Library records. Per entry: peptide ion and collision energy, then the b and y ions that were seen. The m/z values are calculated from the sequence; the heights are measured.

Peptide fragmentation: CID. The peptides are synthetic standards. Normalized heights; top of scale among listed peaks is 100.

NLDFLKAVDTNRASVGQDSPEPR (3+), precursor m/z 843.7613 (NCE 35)
272.17:20% y2
293.15:1% y5++
343.16:6% b3
366.21:1% b6++
401.21:1% y3
443.21:1% y8++
451.26:1% b8++
490.23:8% b4
492.74:1% y9++
498.27:3% y4
536.26:1% y10++
559.30:2% b10++
571.78:1% y11++
585.30:69% y5
603.31:10% b5
616.32:1% b11++
649.83:1% y12++
694.37:2% b12++
700.33:4% y6
706.85:3% y13++
729.89:22% b13++
731.41:3% b6
757.37:88% y14++
773.40:2% b14++
802.45:10% b7
814.88:14% y15++
822.94:3% b15++
828.38:2% y7
851.45:1% b16++
864.42:32% y16++
885.41:9% y8
899.94:100% y17++
901.51:35% b8
915.48:4% b17++
963.99:94% y18++
972.99:84% b18++
984.47:3% y9
1016.51:30% b19++
1016.54:30% b9
1020.53:38% y19++
1071.51:5% y10
1094.06:28% y20++
1117.59:2% b10
1129.56:52% b21++
1142.54:9% y11
1151.57:47% y21++
1178.08:1% b22++
1208.12:1% y22++
1231.63:1% b11
1298.64:1% y12
1387.73:1% b12
1412.69:1% y13
1458.77:1% b13
1513.74:2% y14
1545.80:1% b14
1628.76:1% y15
1644.87:1% b15
1701.89:1% b16
1727.83:1% y16

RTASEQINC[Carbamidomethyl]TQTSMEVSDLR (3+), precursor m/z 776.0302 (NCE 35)
258.16:29% b2
273.14:5% b5++
288.20:67% y2
295.17:8% y5++
329.19:2% b3
337.17:11% b6++
359.69:14% y6++
403.23:37% y3
416.23:28% b4
425.21:7% y7++
450.73:20% b8++
490.26:93% y4
519.25:19% y9++
545.27:15% b5
581.27:30% b10++
589.33:100% y5
633.80:11% y11++
645.30:59% b11++
673.33:46% b6
718.37:76% y6
739.34:19% b13++
786.41:40% b7
804.86:16% b14++
827.38:33% y14++
849.41:45% y7
869.38:43% b15++
891.41:32% y15++
900.45:36% b8
918.91:79% b16++
936.45:76% y8
962.43:35% b17++
999.45:19% y17++
1019.94:65% b18++
1037.49:83% y9
1060.48:16% b9
1076.49:55% b19++
1085.49:6% y19++
1161.53:17% b10
1165.55:21% y10
1266.60:11% y11
1289.59:17% b11
1426.63:2% y12
1540.67:10% y13

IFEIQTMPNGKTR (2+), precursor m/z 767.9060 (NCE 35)
261.16:9% b2
276.17:3% y2
336.69:1% y6++
390.20:26% b3
402.21:1% y7++
404.26:2% y3
461.28:4% y4
503.29:7% b4
516.77:2% y9++
573.31:24% y10++
575.33:4% y5
630.33:3% b11++
631.34:5% b5
637.83:16% y11++
672.38:100% y6
680.85:2% b12++
711.36:16% y12++
732.39:12% b6
803.42:32% y7
863.43:7% b7
904.47:54% y8
960.49:1% b8
1032.53:41% y9
1074.53:1% b9
1131.55:1% b10
1145.61:9% y10
1259.65:1% b11
1274.65:6% y11
1360.69:4% b12
1421.72:1% y12

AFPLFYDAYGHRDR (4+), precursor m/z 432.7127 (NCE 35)
175.12:1% y1
195.11:1% y4+++
219.11:6% b2
223.63:1% y3++
268.47:1% y6+++
290.15:1% y2
292.15:1% y7+++
292.16:1% y4++
316.17:1% b3
320.67:1% y5++
330.49:1% y8+++
384.84:1% y9+++
402.20:1% y6++
429.25:1% b4
433.87:1% y10+++
437.72:1% y7++
446.25:1% y3
471.56:1% y11+++
480.23:1% b12+++
495.23:2% y8++
503.91:100% y12+++
552.94:1% y13+++
576.32:2% b5
576.76:2% y9++
640.33:1% y5
641.80:1% b11++
650.30:1% y10++
706.84:1% y11++
739.38:1% b6
755.37:1% y12++
777.36:1% b13++
828.90:1% y13++
854.41:1% b7
874.43:1% y7
925.45:1% b8

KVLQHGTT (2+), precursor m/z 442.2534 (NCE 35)
221.11:4% y2
228.17:4% b2
235.16:2% b4++
272.13:3% y5++
278.13:3% y3
303.69:4% b5++
332.20:14% b6++
341.25:11% b3
378.21:5% y7++
382.72:100% b7++
415.19:42% y4
469.31:10% b4
543.25:16% y5
606.37:41% b5
656.34:34% y6
663.39:13% b6
755.40:35% y7
764.44:2% b7

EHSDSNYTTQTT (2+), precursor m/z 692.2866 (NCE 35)
221.11:8% y2
267.11:2% b2
349.17:7% y3
354.14:1% b3
417.16:1% b7++
450.22:11% y4
467.68:1% b8++
469.17:2% b4
518.20:1% b9++
551.27:24% y5
556.20:3% b5
582.23:10% b10++
632.76:100% b11++
670.24:10% b6
714.33:8% y6
828.37:2% y7
833.31:42% b7
915.41:2% y8
934.35:32% b8
1030.43:1% y9
1035.40:24% b9
1117.46:2% y10
1163.46:49% b10
1264.51:1% b11